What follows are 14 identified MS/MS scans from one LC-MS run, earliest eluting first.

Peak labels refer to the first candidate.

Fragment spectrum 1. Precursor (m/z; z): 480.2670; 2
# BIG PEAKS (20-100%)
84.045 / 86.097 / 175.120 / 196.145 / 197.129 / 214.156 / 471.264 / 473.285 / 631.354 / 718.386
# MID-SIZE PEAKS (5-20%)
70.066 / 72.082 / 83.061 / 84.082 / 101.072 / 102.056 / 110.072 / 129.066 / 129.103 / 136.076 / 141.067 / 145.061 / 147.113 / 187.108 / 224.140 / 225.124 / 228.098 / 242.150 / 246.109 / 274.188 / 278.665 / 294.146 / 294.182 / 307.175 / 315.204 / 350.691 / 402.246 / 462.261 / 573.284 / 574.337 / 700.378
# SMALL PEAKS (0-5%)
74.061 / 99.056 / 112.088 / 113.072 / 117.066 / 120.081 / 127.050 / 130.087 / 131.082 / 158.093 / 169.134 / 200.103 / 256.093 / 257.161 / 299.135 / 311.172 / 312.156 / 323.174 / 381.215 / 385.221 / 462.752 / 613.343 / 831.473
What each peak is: y1+ +R = 175.120, y2+ +V = 274.188, y3+ +Q = 402.246, y4+ +A = 473.285, y5+ +T = 574.337, y6+ +G = 631.354, y7+ +S = 718.386, y8+ +L = 831.473, b2+ +QL = 242.150, y1-NH3+ = 158.093, y2-NH3+ = 257.161, y3-NH3+ = 385.221, y5-H2O++ = 278.665, y6-H2O+ = 613.343, y6-H2O++ = 307.175, y7-H2O+ = 700.378, y7-H2O++ = 350.691, b2-H2O+ = 224.140, b2-NH3+ = 225.124, b3-H2O+ = 311.172, b3-NH3+ = 312.156, a1+ = 101.072, a2+ = 214.156, prec-H2O++ = 471.264, int(SG-CO) = 117.066, int(SG-H2O) = 127.050, int(SG) = 145.061, int(AQ) = 200.103, int(SGT-H2O) = 228.098, int(SGT) = 246.109, Imm-V = 72.082, Imm-T = 74.061, Imm-Q-NH3 = 84.045, Imm-L/I = 86.097, Imm-R-NH3 = 112.088
Hits: {"QLSGTAQVR": "almost certain, 99%"}
Intensity explained: 64% | Bond coverage: 8 of 8

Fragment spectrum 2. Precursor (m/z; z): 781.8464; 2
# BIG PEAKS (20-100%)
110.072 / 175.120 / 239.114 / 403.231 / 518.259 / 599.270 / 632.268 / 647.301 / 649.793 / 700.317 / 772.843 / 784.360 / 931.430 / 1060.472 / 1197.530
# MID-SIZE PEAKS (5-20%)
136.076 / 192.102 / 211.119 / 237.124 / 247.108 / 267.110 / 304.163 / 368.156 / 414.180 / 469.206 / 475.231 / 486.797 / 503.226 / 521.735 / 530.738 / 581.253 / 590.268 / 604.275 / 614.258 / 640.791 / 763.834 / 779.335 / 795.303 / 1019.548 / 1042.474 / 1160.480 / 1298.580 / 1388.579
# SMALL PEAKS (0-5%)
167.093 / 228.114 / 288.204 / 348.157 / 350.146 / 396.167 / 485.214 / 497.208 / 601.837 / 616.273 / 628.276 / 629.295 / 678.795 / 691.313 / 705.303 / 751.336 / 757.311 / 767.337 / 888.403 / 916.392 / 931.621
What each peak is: y1+ +R = 175.120, y2+ +E = 304.163, y3+ +V = 403.231, y4+ +D = 518.259, y5+ +E = 647.301, y6+ +H = 784.360, y7+ +F = 931.430, y8+ +E = 1060.472, y8++ = 530.738, y9+ +H = 1197.530, y9++ = 599.270, y10+ +T = 1298.580, y10++ = 649.793, y11++ +T = 700.317, b4+ = 503.226, b5+ +E = 632.268, b6+ +F = 779.335, b7+ +H = 916.392, b11+ = 1388.579, y5-H2O+ = 629.295, y6-NH3+ = 767.337, y8-H2O++ = 521.735, y9-H2O++ = 590.268, y10-H2O++ = 640.791, y11-H2O++ = 691.313, b2-H2O+ = 247.108, b3-H2O+ = 348.157, b4-H2O+ = 485.214, b5-H2O+ = 614.258, a2+ = 237.124, a4+ = 475.231, a5+ = 604.275, a7+ = 888.403, prec-H2O++ = 772.843, int(TH-CO) = 211.119, int(TH) = 239.114, int(HE) = 267.110, int(THE-H2O) = 350.146, int(THE) = 368.156, int(HEF-H2O) = 396.167, int(HEF) = 414.180, int(TTHE) = 469.206, Imm-H = 110.072, Imm-Y = 136.076
Hits: {"YTTHEFHEDVER": "almost certain, 99%"}
Intensity explained: 89% | Bond coverage: 11 of 11

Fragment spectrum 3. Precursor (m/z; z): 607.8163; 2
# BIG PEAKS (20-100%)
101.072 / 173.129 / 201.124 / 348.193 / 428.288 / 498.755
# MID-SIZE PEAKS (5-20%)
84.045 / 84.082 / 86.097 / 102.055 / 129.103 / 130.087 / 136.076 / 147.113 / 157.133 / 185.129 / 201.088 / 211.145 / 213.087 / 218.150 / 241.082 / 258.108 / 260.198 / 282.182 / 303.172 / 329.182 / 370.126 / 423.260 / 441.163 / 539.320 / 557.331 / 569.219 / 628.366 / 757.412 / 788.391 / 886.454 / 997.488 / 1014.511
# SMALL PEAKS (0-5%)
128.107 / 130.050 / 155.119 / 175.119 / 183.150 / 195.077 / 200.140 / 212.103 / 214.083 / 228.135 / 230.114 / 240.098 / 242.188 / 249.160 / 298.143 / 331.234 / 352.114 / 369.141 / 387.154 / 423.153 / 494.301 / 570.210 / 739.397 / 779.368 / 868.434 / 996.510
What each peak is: y1+ +K = 147.113, y2+ +A = 218.150, y3+ +L = 331.234, y4+ +P = 428.288, y5+ +E = 557.331, y6+ +A = 628.366, y7+ +E = 757.412, y8+ +E = 886.454, y9+ +Q = 1014.511, b2+ +TV = 201.124, b3+ +Q = 329.182, b9+ = 997.488, y1-H2O+ = 129.103, y1-NH3+ = 130.087, y2-H2O+ = 200.140, y5-H2O+ = 539.320, y7-H2O+ = 739.397, y9-H2O+ = 996.510, y9-H2O++ = 498.755, a2+ = 173.129, int(LA-CO) = 157.133, int(PL-CO) = 183.150, int(LA) = 185.129, int(EA) = 201.088, int(PL) = 211.145, int(VQ) = 228.135, int(QE-CO) = 230.114, int(QE-H2O) = 240.098, int(QE) = 258.108, int(PLA) = 282.182, int(AEP) = 298.143, int(QEE-H2O) = 369.141, int(QEE) = 387.154, Imm-E-H2O = 84.045, Imm-K-NH3 = 84.082, Imm-L/I = 86.097, Imm-Q = 101.072, Imm-E = 102.055
Hits: {"TVQEEAEPLAK": "almost certain, 99%"}
Intensity explained: 77% | Bond coverage: 9 of 10

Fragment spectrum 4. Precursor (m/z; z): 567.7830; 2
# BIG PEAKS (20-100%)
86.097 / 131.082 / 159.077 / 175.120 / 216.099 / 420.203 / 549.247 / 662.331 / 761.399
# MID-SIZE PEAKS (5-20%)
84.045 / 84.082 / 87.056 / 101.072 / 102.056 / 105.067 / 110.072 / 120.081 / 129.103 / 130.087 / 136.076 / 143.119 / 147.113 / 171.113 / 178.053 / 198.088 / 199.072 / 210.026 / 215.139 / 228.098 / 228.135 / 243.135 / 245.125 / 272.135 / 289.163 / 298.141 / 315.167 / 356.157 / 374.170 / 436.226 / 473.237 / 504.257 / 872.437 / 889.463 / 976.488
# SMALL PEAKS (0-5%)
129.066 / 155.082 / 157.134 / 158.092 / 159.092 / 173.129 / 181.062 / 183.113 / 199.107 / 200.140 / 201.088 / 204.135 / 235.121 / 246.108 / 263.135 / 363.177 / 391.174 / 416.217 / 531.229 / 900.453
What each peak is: y1+ +R = 175.120, y2+ +N = 289.163, y3+ +M = 420.203, y4+ +E = 549.247, y5+ +L = 662.331, y6+ +V = 761.399, y7+ +Q = 889.463, y8+ +S = 976.488, b2+ +SA = 159.077, b3+ +S = 246.108, b4+ +Q = 374.170, b5+ +V = 473.237, y1-NH3+ = 158.092, y2-NH3+ = 272.135, y7-NH3+ = 872.437, y7-H2O++ = 436.226, b3-H2O+ = 228.098, b4-H2O+ = 356.157, a2+ = 131.082, int(SQ-H2O) = 198.088, int(QV-CO) = 200.140, int(LE-CO) = 215.139, int(SQ) = 216.099, int(QV) = 228.135, int(LE) = 243.135, int(SQV) = 315.167, Imm-E-H2O = 84.045, Imm-L/I = 86.097, Imm-N = 87.056, Imm-Q = 101.072, Imm-E = 102.056
Hits: {"SASQVLEMNR": "almost certain, 99%"}
Intensity explained: 73% | Bond coverage: 8 of 9

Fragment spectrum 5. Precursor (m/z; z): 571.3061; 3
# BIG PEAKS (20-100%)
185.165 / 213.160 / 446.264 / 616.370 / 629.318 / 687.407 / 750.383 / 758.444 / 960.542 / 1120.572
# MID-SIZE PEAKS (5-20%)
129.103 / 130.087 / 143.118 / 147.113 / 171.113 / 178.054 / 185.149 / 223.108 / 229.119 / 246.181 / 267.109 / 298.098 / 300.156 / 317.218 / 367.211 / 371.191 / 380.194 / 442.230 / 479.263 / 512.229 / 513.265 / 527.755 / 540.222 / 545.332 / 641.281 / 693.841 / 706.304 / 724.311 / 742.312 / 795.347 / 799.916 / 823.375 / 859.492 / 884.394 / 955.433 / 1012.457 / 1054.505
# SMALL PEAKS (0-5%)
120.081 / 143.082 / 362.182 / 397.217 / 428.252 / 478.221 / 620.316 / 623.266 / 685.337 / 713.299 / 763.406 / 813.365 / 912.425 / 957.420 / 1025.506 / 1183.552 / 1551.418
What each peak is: y1+ +K = 147.113, y2+ +V = 246.181, y3+ +A = 317.218, y4+ +E = 446.264, y5+ +V = 545.332, y6+ +A = 616.370, y7+ +A = 687.407, y8+ +A = 758.444, y9+ +T = 859.492, y10+ +T = 960.542, y11+ +C[Carbamidomethyl] = 1120.572, y12++ +H = 629.318, y13++ +E = 693.841, y14++ +L = 750.383, y15++ +V = 799.916, b2+ +IV = 213.160, b9+ = 1025.506, b9++ = 513.265, y1-H2O+ = 129.103, y1-NH3+ = 130.087, y4-H2O+ = 428.252, y12-H2O++ = 620.316, a2+ = 185.165, int(AA) = 143.082, int(AV-CO) = 143.118, int(AV) = 171.113, int(VE) = 229.119, int(EH) = 267.109, int(HC[Carbamidomethyl]) = 298.098, int(AVE) = 300.156, int(LEH-H2O) = 362.182, int(AAVE) = 371.191, int(LEH) = 380.194, int(VLEH) = 479.263, int(LEHC[Carbamidomethyl]) = 540.222
Hits: {"IVLEHC[Carbamidomethyl]TTAAAVEAVK": "almost certain, 99%"}
Intensity explained: 78% | Bond coverage: 15 of 15

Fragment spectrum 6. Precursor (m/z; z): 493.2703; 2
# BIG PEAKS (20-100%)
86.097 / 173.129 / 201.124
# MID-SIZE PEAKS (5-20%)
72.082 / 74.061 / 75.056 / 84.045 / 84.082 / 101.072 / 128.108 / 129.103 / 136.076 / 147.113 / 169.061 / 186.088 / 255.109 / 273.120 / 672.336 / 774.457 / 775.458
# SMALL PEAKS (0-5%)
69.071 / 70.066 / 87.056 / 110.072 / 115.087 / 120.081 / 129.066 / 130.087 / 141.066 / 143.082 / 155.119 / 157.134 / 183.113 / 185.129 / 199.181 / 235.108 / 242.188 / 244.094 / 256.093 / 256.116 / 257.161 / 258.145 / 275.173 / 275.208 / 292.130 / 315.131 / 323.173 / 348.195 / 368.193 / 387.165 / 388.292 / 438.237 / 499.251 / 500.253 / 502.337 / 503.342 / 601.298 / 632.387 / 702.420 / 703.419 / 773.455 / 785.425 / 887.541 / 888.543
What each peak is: y1+ +K = 147.113, y2+ +Q = 275.173, y3+ +Y = 438.237, y4+ +Y = 601.298, y5+ +A = 672.336, y6+ +I = 785.425, b2+ +SL = 201.124, y1-H2O+ = 129.103, y1-NH3+ = 130.087, y2-H2O+ = 257.161, y2-NH3+ = 258.145, b2-H2O+ = 183.113, a2+ = 173.129, int(IA-CO) = 157.134, int(IA) = 185.129, int(AY) = 235.108, int(YQ) = 292.130, int(IAY) = 348.195, Imm-Q-NH3 = 84.045, Imm-K-NH3 = 84.082, Imm-L/I = 86.097, Imm-Q = 101.072, Imm-Y = 136.076
Hits: {"SLIAYYQK": "almost certain, 99%"}
Intensity explained: 63% | Bond coverage: 6 of 7

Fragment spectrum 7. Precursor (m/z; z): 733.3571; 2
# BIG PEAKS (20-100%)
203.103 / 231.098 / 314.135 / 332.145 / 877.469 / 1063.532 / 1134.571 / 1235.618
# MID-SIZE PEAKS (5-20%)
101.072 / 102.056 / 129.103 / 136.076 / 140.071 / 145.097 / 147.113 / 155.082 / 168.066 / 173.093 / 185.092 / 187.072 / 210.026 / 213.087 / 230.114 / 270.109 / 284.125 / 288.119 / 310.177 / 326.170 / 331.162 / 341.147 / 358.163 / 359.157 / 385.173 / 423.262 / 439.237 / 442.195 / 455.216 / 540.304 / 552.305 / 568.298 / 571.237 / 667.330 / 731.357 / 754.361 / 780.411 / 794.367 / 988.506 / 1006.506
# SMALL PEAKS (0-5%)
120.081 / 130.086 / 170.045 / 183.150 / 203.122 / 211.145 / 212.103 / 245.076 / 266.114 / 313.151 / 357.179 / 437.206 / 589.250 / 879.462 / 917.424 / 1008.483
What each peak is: y1+ +K = 147.113, y2+ +Y = 310.177, y3+ +L = 423.262, y4+ +E = 552.305, y5+ +D = 667.330, y6+ +L = 780.411, y7+ +P = 877.469, y7++ = 439.237, y8+ +E = 1006.506, y9+ +G = 1063.532, y10+ +A = 1134.571, y11+ +T = 1235.618, b2+ +TE = 231.098, b3+ +T = 332.145, b6+ +AGE = 589.250, y1-H2O+ = 129.103, y1-NH3+ = 130.086, y8-H2O+ = 988.506, b2-H2O+ = 213.087, b3-H2O+ = 314.135, b4-H2O+ = 385.173, b5-H2O+ = 442.195, b6-H2O+ = 571.237, a2+ = 203.103, int(TA-CO) = 145.097, int(TA-H2O) = 155.082, int(TA) = 173.093, int(PL-CO) = 183.150, int(GE) = 187.072, int(PL) = 211.145, int(TAG-H2O) = 212.103, int(TAG) = 230.114, int(DE) = 245.076, int(GEP-H2O) = 266.114, int(GEP) = 284.125, int(PLD) = 326.170, int(LDE) = 358.163, int(ETAG) = 359.157, int(EPLD) = 455.216, int(PLDEL) = 568.298, int(PLDELY) = 731.357, Imm-E = 102.056, Imm-Y = 136.076
Hits: {"TETAGEPLDELYK": "almost certain, 99%"}
Intensity explained: 85% | Bond coverage: 11 of 12

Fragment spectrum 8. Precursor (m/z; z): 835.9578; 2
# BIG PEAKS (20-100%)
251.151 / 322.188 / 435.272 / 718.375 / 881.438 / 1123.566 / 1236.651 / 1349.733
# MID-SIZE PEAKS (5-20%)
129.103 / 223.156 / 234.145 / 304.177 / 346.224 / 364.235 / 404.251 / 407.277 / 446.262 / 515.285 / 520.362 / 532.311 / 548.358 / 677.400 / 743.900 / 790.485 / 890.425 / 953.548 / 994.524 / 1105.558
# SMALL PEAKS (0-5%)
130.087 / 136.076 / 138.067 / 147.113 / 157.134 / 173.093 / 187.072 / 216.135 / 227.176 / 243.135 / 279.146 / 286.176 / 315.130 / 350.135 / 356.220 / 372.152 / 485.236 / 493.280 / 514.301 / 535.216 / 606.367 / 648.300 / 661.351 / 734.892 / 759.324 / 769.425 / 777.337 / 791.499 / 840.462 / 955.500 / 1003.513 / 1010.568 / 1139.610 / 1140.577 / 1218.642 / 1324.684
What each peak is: y1+ +K = 147.113, y2+ +S = 234.145, y4+ +GI = 404.251, y5+ +Q = 532.311, y6+ +E = 661.351, y7+ +G = 718.375, y8+ +Y = 881.438, y9+ +L = 994.524, y10+ +E = 1123.566, y11+ +I = 1236.651, y12+ +L = 1349.733, y13++ +H = 743.900, b3+ +ALH = 322.188, b4+ +L = 435.272, b5+ +I = 548.358, b6+ +E = 677.400, b7+ +L = 790.485, b8+ +Y = 953.548, b9+ +G = 1010.568, b10+ +E = 1139.610, b12+ +QG = 1324.684, y1-H2O+ = 129.103, y1-NH3+ = 130.087, y2-H2O+ = 216.135, y5-H2O+ = 514.301, y5-NH3+ = 515.285, y10-H2O+ = 1105.558, y11-H2O+ = 1218.642, y13-H2O++ = 734.892, b3-H2O+ = 304.177, a2+ = 157.134, a4+ = 407.277, a5+ = 520.362, int(GE) = 187.072, int(LH-CO) = 223.156, int(LI) = 227.176, int(IE) = 243.135, int(LH) = 251.151, int(GEQ) = 315.130, int(YGE) = 350.135, int(LIE) = 356.220, int(LHL) = 364.235, int(GEQG) = 372.152, int(HLIE) = 493.280, Imm-Y = 136.076
Hits: {"ALHLIELYGEQGISK": "almost certain, 99%"}
Intensity explained: 91% | Bond coverage: 13 of 14

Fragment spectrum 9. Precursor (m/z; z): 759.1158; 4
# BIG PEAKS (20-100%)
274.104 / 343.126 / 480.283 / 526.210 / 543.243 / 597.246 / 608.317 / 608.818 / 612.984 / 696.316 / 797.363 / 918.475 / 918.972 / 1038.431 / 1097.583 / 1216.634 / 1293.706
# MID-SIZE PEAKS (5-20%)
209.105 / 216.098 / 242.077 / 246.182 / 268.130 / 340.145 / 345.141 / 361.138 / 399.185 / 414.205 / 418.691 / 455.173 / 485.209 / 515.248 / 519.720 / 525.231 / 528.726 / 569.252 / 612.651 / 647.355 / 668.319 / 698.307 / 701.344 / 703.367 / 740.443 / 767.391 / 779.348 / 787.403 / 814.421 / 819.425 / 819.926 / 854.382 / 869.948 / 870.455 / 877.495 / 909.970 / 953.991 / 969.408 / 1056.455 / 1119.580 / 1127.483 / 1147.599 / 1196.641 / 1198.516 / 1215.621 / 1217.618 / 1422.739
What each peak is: y2+ +VK = 246.182, y4+ +SF = 480.283, y6+ +FI = 740.443, y7+ +H = 877.495, y9+ +GY = 1097.583, y10+ +V = 1196.641, y11+ +P = 1293.706, y11++ = 647.355, y12+ +E = 1422.739, y14++ +SQ = 819.425, y15++ +T = 869.948, y16++ +P = 918.475, y16+++ = 612.651, y17++ +A = 953.991, b2+ +AH = 209.105, b3+ +M = 340.145, b4+ +D = 455.173, b5+ +A = 526.210, b6+ +A = 597.246, b7+ +V = 696.316, b8+ +T = 797.363, b8++ = 399.185, b9+ +G = 854.382, b10+ +D = 969.408, b10++ = 485.209, b11+ +S = 1056.455, b11++ = 528.726, b12+ +A = 1127.483, b13+ +A = 1198.516, y12-NH3++ = 703.367, y13-NH3++ = 767.391, b8-H2O+ = 779.348, b9-H2O++ = 418.691, b11-H2O+ = 1038.431, b11-H2O++ = 519.720, a6+ = 569.252, a7+ = 668.319, int(SQ) = 216.098, int(TGD) = 274.104, int(SQE) = 345.141, int(TGDS) = 361.138, int(PTSQE) = 543.243, int(PVGYHF) = 701.344, y16+++ isotope = 612.984, y14++ isotope = 819.926, y15++ isotope = 870.455, y16++ isotope = 918.972
Hits: {"AHMDAAVTGDSAAPTSQEPVGYHFISFVK": "almost certain, 99%"}
Intensity explained: 78% | Bond coverage: 22 of 28

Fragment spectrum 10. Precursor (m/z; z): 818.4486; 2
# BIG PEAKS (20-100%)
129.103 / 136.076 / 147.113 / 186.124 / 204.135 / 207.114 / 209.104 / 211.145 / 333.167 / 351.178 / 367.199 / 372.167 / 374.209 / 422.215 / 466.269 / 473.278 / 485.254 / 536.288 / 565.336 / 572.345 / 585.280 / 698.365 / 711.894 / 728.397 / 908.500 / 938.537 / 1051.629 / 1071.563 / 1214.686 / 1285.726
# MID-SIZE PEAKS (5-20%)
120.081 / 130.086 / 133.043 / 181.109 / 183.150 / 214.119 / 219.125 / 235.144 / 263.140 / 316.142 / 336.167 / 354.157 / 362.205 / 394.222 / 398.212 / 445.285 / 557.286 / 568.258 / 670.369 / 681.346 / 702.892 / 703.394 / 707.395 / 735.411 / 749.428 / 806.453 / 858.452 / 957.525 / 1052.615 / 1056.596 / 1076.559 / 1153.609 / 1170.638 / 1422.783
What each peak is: y1+ +K = 147.113, y2+ +G = 204.135, y3+ +Y = 367.199, y4+ +V = 466.269, y5+ +V = 565.336, y6+ +Y = 728.397, y8+ +PI = 938.537, y9+ +I = 1051.629, y10+ +Y = 1214.686, y11+ +A = 1285.726, y12+ +H = 1422.783, y12++ = 711.894, b2+ +NV = 214.119, b3+ +H = 351.178, b4+ +A = 422.215, b5+ +Y = 585.280, b6+ +I = 698.365, b7++ +P = 398.212, b8+ +I = 908.500, b9+ +Y = 1071.563, b9++ = 536.288, b10+ +V = 1170.638, y1-H2O+ = 129.103, y1-NH3+ = 130.086, b3-H2O+ = 333.167, b5-NH3+ = 568.258, b10-NH3+ = 1153.609, a2+ = 186.124, a4+ = 394.222, a5+ = 557.286, a6+ = 670.369, int(HA-CO) = 181.109, int(IP-CO) = 183.150, int(HA) = 209.104, int(IP) = 211.145, int(YV-CO) = 235.144, int(YV) = 263.140, int(HAY) = 372.167, int(YIP) = 374.209, int(PIYV) = 473.278, int(HAYI) = 485.254, int(PIYVV) = 572.345, int(PIYVVY) = 735.411, Imm-Y = 136.076
Hits: {"NVHAYIPIYVVYGK": "almost certain, 99%"}
Intensity explained: 87% | Bond coverage: 12 of 13

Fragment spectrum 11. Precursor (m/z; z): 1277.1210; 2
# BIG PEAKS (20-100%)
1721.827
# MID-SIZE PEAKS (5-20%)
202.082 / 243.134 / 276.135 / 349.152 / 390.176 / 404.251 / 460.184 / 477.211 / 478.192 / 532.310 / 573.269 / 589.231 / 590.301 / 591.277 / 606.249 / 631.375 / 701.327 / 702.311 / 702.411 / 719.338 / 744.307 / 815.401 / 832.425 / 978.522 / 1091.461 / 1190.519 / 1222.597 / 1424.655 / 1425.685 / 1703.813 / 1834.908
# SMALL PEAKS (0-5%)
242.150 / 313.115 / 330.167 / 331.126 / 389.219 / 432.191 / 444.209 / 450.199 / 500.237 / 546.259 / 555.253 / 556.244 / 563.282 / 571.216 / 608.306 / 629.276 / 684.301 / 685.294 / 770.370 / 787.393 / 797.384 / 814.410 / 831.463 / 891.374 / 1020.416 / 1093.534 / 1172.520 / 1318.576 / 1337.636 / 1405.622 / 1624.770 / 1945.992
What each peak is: y4+ = 404.251, y5+ +Q = 532.310, y6+ +V = 631.375, y7+ +A = 702.411, y8+ +E = 831.463, y9+ +F = 978.522, y11+ +ED = 1222.597, y12+ +D = 1337.636, y13+ +S = 1424.655, y15+ +SL = 1624.770, y16+ +P = 1721.827, y17+ +I = 1834.908, b2+ +IE = 243.134, b3+ +S = 330.167, b4+ +N = 444.209, b5+ +F = 591.277, b6+ +Q = 719.338, b7+ +I = 832.425, y16-H2O+ = 1703.813, b5-H2O+ = 573.269, b6-H2O+ = 701.327, b6-NH3+ = 702.311, b7-H2O+ = 814.410, b7-NH3+ = 815.401, a5+ = 563.282, int(SN) = 202.082, int(QI) = 242.150, int(FQ) = 276.135, int(ESN-H2O) = 313.115, int(ESN) = 331.126, int(SNF) = 349.152, int(FQI) = 389.219, int(NFQ) = 390.176, int(SNFQ) = 477.211, int(ESNF) = 478.192, int(PSLSD) = 500.237, int(PSLSDE) = 629.276
Hits: {"IESNFQIPSLSDEDFEAVQSVAK": "almost certain, 99%"}
Intensity explained: 73% | Bond coverage: 16 of 22

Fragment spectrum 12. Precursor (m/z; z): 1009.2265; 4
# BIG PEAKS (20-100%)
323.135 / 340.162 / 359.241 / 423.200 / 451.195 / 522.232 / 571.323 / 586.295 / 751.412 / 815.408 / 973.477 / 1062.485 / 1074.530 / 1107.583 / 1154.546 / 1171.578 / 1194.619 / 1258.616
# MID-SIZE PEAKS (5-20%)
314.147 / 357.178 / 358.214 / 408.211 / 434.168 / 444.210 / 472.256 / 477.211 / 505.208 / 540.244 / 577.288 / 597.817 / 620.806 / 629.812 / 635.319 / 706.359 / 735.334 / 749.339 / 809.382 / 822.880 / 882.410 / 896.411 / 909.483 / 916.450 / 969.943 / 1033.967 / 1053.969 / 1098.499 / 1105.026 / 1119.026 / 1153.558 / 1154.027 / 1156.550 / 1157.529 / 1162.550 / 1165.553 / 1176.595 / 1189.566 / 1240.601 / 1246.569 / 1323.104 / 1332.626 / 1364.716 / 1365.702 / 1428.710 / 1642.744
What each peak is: y3+ +ALR = 359.241, y5+ +PD = 571.323, y7+ +PM[Oxidation] = 815.408, y7++ = 408.211, y8+ +T = 916.450, y9+ +G = 973.477, y10+ +T = 1074.530, y11+ +P = 1171.578, y11++ = 586.295, y12+ +S = 1258.616, y12++ = 629.812, y14+ +GI = 1428.710, y29++ = 1642.744, y31+++ +PI = 1165.553, b5+ = 540.244, b12+ = 1332.626, y7-CH4SO+ = 751.412, y9-CH4SO+ = 909.483, y11-CH4SO+ = 1107.583, y11-H2O+ = 1153.558, y11-NH3+ = 1154.546, y11-H2O++ = 577.288, y12-CH4SO+ = 1194.619, y12-H2O+ = 1240.601, y12-H2O++ = 620.806, y14-CH4SO+ = 1364.716, y14-NH3++ = 706.359, b3-H2O+ = 323.135, b4-H2O+ = 451.195, b5-H2O+ = 522.232, b10-H2O+ = 1156.550, b10-NH3+ = 1157.529, b23-H2O++ = 1323.104, int(NQA) = 314.147, int(PNQ) = 340.162, int(PTGT) = 357.178, int(PIF) = 358.214, int(FFQ) = 423.200, int(PIFN) = 472.256, int(PIFNY) = 635.319
Hits: {"EPNQAPIFNYASMAHNNHFFFQGISPTGTPM[Oxidation]PDALR": "highly likely, 90%"}
Intensity explained: 79% | Bond coverage: 12 of 35

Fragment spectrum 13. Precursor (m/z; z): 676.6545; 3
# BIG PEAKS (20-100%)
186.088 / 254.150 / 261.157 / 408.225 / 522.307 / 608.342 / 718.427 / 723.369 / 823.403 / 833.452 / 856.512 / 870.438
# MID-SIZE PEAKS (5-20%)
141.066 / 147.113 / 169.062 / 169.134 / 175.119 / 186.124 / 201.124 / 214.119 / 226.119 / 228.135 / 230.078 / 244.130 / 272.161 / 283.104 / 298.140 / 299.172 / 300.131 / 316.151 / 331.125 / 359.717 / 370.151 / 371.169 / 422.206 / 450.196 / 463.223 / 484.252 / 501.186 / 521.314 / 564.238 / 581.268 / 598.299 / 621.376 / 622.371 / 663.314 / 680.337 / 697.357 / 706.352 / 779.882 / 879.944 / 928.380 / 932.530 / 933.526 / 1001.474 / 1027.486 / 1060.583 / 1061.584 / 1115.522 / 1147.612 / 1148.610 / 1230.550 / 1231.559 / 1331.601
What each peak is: y1+ +K = 147.113, y2+ +N = 261.157, y3+ +F = 408.225, y4+ +L = 521.314, y5+ +S = 608.342, y6+ +D = 723.369, y7+ +F = 870.438, y8+ +M = 1001.474, y9+ +N = 1115.522, y10+ +D = 1230.550, y11+ +T = 1331.601, b2+ +AN = 186.088, b3+ +N = 300.131, b4+ +A = 371.169, b5+ +L = 484.252, b6+ +N = 598.299, b10+ = 1027.486, y2-NH3+ = 244.130, b2-NH3+ = 169.062, b3-NH3+ = 283.104, b6-NH3+ = 581.268, b7-NH3+ = 680.337, int(NV-CO) = 186.124, int(VT) = 201.124, int(NV) = 214.119, int(LN) = 228.135, int(DN) = 230.078, int(VTD-H2O) = 298.140, int(NAL) = 299.172, int(VTD) = 316.151, int(TDN) = 331.125, int(FDSL) = 463.223, y10+ isotope = 1231.559
Hits: {"ANNALNVTDNMFDSLFNK": "almost certain, 99%"}
Intensity explained: 49% | Bond coverage: 16 of 17

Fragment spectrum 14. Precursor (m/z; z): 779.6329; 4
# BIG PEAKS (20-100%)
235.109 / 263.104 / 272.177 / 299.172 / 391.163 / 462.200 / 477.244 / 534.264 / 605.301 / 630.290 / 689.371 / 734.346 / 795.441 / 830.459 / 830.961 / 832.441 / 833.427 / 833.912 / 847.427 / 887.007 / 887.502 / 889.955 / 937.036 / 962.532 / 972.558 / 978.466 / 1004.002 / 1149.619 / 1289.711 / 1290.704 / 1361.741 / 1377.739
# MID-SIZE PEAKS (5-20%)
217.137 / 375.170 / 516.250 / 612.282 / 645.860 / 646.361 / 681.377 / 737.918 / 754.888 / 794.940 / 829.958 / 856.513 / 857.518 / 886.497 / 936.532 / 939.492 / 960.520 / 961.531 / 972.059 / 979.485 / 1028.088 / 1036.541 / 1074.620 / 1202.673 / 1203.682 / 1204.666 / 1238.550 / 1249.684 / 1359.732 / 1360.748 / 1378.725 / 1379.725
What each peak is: y4+ = 477.244, y5+ +G = 534.264, y6+ +A = 605.301, y7+ +E = 734.346, y8+ +L = 847.427, y9+ +M = 978.466, y11+ +EM = 1238.550, b5+ = 630.290, b16++ = 889.955, b17++ +V = 939.492, b18++ +E = 1004.002, y5-H2O+ = 516.250, b5-H2O+ = 612.282, a2+ = 272.177, int(NAI) = 299.172
Hits: {"WINSEPPAQRPFGNAIVEMMLEAGSNTR": "highly likely, 90%"}
Intensity explained: 30% | Bond coverage: 10 of 27

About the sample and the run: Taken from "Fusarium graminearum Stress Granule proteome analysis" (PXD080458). Species sampled: Fusarium graminearum. Stress granule-enriched fraction separated by SDS-PAGE; bands excised and trypsin digested; EASY-nLC-1000 with PepMap C18, 90 min gradient; Q Exactive, positive mode, data-dependent top-10 HCD. Recorded for this sample: extract: stress granule-enriched fraction. The proteins were cleaved with trypsin. For these measurements the instrument was Q Exactive.